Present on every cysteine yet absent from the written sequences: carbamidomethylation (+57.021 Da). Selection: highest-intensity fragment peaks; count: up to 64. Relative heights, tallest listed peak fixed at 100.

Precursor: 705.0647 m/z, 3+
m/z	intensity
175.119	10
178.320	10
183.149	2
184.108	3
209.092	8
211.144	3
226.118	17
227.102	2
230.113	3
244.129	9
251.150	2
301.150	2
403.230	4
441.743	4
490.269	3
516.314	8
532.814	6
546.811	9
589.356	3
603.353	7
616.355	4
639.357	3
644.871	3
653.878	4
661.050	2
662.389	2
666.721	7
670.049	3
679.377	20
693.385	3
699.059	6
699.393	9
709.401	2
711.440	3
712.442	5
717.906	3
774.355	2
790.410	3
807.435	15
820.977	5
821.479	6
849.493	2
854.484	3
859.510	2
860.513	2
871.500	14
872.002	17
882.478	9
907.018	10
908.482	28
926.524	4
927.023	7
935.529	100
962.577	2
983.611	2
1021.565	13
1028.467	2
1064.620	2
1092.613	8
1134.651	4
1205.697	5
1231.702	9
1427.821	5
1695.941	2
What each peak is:
m/z 175.119: y1
m/z 403.230: y3
m/z 516.314: y4
m/z 679.377: y5
m/z 807.435: y6
m/z 908.482: y7
m/z 1021.565: y8
m/z 1134.651: y9
m/z 1231.702: y10
m/z 616.355: y10²⁺
m/z 1427.821: y12
m/z 820.977: y14²⁺
m/z 871.500: y15²⁺
m/z 907.018: y16²⁺
m/z 935.529: y17²⁺
m/z 666.721: y18³⁺
m/z 244.129: b2
m/z 301.150: b3
m/z 882.478: b9
m/z 441.743: b9²⁺
m/z 490.269: b10²⁺
m/z 1092.613: b11
m/z 546.811: b11²⁺
m/z 1205.697: b12
m/z 603.353: b12²⁺
m/z 653.878: b13²⁺
m/z 717.906: b14²⁺
m/z 790.410: y6-NH3
m/z 926.524: y17-H2O²⁺
m/z 927.023: y17-NH3²⁺
m/z 226.118: b2-H2O
m/z 227.102: b2-NH3
m/z 644.871: b13-H2O²⁺
m/z 854.484: a9
m/z 1064.620: a11
m/z 699.059: parent-H2O³⁺
m/z 699.393: parent-NH3³⁺
m/z 183.149: internal PL-CO
m/z 211.144: internal PL
m/z 230.113: internal TQ
m/z 821.479: y14²⁺ 13C
m/z 872.002: y15²⁺ 13C
Suggested sequence: DKGATGRPVPLLTQYLLDR, confident, 99%
Modified residues: none | Formula: C94H157N27O28 | Monoisotopic mass: 2112.1691 Da | Error: +1.5 ppm | Share of listed intensity explained: 85% | Cleavages seen: 15 of 18 | Neutral mass: 2112.172 Da

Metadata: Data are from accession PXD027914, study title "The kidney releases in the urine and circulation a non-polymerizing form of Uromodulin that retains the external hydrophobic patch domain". Sample conditions: organism: Homo sapiens; method: Orbitrap Fusion Lumos, trypsin digest, EThcD. The proteins underwent trypsin digestion. Precursors were fragmented using HCD.